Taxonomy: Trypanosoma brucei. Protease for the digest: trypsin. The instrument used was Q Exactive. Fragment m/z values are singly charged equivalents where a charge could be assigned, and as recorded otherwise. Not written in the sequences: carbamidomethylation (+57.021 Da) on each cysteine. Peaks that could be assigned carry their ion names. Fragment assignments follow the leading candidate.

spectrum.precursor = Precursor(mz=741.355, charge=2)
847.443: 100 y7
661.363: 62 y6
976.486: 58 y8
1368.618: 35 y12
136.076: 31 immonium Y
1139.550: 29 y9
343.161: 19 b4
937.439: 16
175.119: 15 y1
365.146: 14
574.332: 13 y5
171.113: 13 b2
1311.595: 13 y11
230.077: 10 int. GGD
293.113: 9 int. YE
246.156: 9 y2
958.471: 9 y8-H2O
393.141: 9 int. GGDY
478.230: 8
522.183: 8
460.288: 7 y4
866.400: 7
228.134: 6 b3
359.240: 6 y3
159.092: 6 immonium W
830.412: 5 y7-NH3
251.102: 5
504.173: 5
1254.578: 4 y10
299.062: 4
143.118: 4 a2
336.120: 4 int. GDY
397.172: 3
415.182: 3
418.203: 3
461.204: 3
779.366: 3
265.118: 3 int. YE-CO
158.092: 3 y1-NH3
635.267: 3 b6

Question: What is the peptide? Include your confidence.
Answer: IGGDYEWSNTLAR (0.99)

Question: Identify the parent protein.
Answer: Flagellar attachment zone protein 1 conserved domain-containing protein (Tb09.160.1160, Q38FS0), residues 19 to 31 (shared; other genes: 1).

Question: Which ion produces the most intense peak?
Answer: Identity of m/z 847.443: y7 - the last 7 residues (WSNTLAR), charge 1+.

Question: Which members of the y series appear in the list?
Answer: y1, y2, y3, y4, y5, y6, y7, y8, y9, y10, y11 and y12.